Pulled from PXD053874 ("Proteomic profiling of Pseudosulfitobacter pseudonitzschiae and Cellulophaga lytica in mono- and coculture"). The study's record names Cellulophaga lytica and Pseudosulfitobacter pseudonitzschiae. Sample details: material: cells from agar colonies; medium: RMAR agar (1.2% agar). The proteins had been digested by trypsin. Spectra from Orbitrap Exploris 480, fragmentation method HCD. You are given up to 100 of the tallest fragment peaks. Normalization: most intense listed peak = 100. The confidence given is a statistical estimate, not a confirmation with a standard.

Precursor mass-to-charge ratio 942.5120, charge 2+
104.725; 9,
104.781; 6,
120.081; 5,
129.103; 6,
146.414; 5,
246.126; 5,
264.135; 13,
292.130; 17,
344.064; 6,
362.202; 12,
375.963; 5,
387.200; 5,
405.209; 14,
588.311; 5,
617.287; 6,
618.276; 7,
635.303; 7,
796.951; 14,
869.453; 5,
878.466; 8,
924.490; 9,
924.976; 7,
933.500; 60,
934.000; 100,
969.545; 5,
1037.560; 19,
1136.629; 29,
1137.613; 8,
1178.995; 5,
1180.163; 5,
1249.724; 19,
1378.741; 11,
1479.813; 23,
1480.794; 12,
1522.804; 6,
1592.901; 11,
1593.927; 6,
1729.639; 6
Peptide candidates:
* QYLTEIVIENILASGAK plus a sodium ion in place of a proton (+21.982 Da), site not determined - strong
From protein: Large ribosomal subunit protein bL21 (rplU, F0RE87); Residues: 91-107; Organism: Cellulophaga lytica; Neutral mass: 1883.009 Da
What each peak is:
| m/z | ion |
|---|---|
| 129.103 | y1-H2O |
| 264.135 | a2 |
| 292.130 | b2 |
| 362.202 | y4 |
| 387.200 | b3-H2O |
| 405.209 | b3 |
| 617.287 | b5-H2O |
| 618.276 | b5-NH3 |
| 635.303 | b5 |
| 796.951 | y15++ |
| 878.466 | y16++ |
| 924.490 | y9 |
| 933.500 | prec-H2O++ |
| 934.000 | prec-NH3++ |
| 1037.560 | y10 |
| 1136.629 | y11 |
| 1249.724 | y12 |
| 1378.741 | y13 |
| 1479.813 | y14 |
| 1522.804 | b13 |
| 1592.901 | y15 |